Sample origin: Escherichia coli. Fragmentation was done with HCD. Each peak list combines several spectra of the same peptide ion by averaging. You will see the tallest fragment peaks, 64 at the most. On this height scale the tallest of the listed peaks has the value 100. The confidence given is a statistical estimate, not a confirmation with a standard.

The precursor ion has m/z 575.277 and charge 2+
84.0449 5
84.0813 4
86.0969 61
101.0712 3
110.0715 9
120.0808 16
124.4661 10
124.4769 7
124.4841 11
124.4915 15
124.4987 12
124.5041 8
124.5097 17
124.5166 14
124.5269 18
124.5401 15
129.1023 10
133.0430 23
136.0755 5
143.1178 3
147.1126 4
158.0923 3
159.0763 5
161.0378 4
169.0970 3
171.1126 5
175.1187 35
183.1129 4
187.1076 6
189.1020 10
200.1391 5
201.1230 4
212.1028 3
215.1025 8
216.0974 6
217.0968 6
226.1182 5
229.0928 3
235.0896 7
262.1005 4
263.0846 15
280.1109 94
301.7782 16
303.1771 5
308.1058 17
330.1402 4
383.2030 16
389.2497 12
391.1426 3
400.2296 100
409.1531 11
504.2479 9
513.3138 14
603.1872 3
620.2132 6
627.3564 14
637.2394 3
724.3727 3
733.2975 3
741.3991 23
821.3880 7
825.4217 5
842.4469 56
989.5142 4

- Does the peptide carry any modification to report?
  Yes, carbamidomethylation on C1.

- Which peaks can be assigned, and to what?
  175.1187: y1 +R, 303.1771: y2 +Q, 400.2296: y3 +P, 513.3138: y4 +I, 627.3564: y5 +N, 741.3991: y6 +N, 842.4469: y7 +T, 989.5142: y8 +F, 308.1058: b2 +C[+57.0215]F, 409.1531: b3 +T, 637.2394: b5 +NN, 158.0923: y1-NH3, 383.2030: y3-NH3, 724.3727: y6-NH3, 825.4217: y7-NH3, 391.1426: b3-H2O, 620.2132: b5-NH3, 733.2975: b6-NH3, 133.0430: a1, 280.1109: a2, 216.0974: internal-TN, 226.1182: internal-PQ, 229.0928: internal-NN, 330.1402: internal-TNN, 84.0449: immonium Q-NH3, 86.0969: immonium L/I, 101.0712: immonium Q, 120.0808: immonium F

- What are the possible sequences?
  1) C[+57.0215]FTNNIPQR	0.99